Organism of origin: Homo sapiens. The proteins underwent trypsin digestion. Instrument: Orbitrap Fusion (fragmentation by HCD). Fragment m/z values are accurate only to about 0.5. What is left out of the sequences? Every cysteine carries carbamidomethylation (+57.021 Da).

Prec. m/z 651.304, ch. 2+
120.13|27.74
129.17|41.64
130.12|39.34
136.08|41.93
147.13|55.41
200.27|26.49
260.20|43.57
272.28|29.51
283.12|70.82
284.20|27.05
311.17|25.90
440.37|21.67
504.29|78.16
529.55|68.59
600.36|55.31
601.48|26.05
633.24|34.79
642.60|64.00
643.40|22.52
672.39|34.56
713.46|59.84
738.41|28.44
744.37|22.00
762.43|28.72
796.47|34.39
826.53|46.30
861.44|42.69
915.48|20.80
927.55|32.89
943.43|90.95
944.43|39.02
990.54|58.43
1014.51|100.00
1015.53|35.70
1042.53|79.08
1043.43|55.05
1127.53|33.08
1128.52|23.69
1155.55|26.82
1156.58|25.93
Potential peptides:
1. EDGQEYAQVIK with a sodium ion in place of a proton (+21.982 Da); the site is not settled (confidence 0.90)
Matched peaks:
- b8, 943.43
- b9, 1042.53
- y9^2+, 529.55
- parent-H2O^2+, 642.60
- y1, 147.13
- b9 isotope, 1043.43
- y2, 260.20
- imm(Y), 136.08
- y1-H2O, 129.17
- b8 isotope, 944.43
- b10, 1155.55
- b6, 744.37
- a8, 915.48